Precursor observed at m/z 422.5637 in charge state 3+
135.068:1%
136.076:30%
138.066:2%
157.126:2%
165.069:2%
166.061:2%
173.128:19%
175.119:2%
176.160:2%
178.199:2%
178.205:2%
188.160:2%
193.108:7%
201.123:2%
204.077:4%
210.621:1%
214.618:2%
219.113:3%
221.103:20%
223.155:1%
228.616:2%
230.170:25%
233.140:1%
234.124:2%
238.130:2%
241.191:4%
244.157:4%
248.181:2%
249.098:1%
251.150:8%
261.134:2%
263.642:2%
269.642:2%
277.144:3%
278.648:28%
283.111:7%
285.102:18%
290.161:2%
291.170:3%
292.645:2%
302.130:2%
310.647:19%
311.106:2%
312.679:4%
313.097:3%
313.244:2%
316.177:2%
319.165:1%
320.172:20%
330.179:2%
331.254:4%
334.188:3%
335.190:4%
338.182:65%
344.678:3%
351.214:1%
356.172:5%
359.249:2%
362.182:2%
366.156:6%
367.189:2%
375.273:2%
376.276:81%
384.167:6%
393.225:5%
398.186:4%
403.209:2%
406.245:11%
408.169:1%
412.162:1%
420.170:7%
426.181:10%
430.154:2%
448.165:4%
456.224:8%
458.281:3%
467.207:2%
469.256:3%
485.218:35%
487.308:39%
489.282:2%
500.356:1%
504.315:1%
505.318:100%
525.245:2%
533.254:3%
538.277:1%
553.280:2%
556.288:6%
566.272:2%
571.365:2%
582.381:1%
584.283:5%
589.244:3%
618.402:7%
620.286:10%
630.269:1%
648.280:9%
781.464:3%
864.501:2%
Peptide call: SLHM(+15.99)YLEK(+229.16) - 99%
PTMs: oxidation on M4 and a TMT 6/10/11-plex tag on K8 | Elemental formula: C54[13C]4H93N12[15N]O16S | Precursor error: +0.3 ppm | Intensity explained: 65% | Backbone bonds with an ion: 6 of 7 | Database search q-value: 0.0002 | From protein: Enoyl-CoA delta isomerase 1, mitochondrial (Eci1, P42125) | Location: 276-283 | Residues whose order the peaks leave open: S1-L2
Fragment matches: 136.076 Imm-Y, 173.128 a2, 201.123 b2, 223.155 LH-CO internal, 230.170 intact tag, 244.157 y2-H2O^2+, 251.150 LH internal, 283.111 M(+15.99)Y-CO internal, 285.102 HM(+15.99) internal, 311.106 M(+15.99)Y internal, 320.172 b3-H2O, 338.182 b3, 359.249 y1-NH3, 376.276 y1, 398.186 LHM(+15.99) internal, 448.165 HM(+15.99)Y internal, 467.207 b4-H2O, 485.218 b4, 487.308 y2-H2O, 505.318 y2, 584.283 b5-CH4SO, 618.402 y3, 620.286 a5, 630.269 b5-H2O, 648.280 b5, 781.464 y4, 864.501 y5-CH4SO

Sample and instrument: organism=Mus musculus. Conditions of this sample: run type: fraction series; material: liver; genotype: Hlcs floxed; time: 24 h fasted; tmt mix: eGFP-injected control and iCre-injected Hlcs liver knockout; fraction: 14. The peptides result from digestion with trypsin. The peptide ions were fragmented by HCD; the mass spectrometer was Orbitrap Fusion Lumos.